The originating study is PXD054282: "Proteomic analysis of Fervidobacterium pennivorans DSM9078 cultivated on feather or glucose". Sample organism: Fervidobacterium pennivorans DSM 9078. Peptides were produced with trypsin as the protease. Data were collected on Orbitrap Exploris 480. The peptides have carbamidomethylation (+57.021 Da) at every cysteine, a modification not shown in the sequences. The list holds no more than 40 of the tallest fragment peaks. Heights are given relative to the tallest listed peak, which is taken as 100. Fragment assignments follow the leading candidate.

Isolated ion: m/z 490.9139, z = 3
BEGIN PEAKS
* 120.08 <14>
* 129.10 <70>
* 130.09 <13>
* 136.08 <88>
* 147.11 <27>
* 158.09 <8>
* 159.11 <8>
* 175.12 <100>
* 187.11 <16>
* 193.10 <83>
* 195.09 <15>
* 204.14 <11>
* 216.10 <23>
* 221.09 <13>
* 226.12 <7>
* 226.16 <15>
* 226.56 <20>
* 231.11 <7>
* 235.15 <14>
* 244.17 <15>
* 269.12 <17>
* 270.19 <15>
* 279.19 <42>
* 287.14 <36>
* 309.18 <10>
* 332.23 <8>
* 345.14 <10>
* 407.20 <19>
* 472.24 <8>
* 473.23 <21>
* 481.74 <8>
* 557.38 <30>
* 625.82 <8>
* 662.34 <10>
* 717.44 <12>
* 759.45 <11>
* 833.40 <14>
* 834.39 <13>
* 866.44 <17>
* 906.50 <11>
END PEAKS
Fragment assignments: y1 at 147.11, y2 at 204.14, y3 at 332.23, y5 at 557.38, y5++ at 279.19, y7 at 759.45, y8 at 906.50, y11++ at 625.82, b2 at 221.09, y1-H2O at 129.10, y1-NH3 at 130.09, y2-NH3 at 187.11, a2 at 193.10, internal-TN at 216.10, internal-PK at 226.16, internal-TNE at 345.14, immonium F at 120.08, immonium Y at 136.08
Candidate: GYTNEFSDPKKGK
Reliability: confident, 99%
Also possible: none
PTMs: none
Calculated mass: 1469.7151 Da
Bonds covered: 7 of 12
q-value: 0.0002
Species: Fervidobacterium pennivorans
Stretches of unproven order: G1-Y2, T3-E5, S7-D8, P9-K10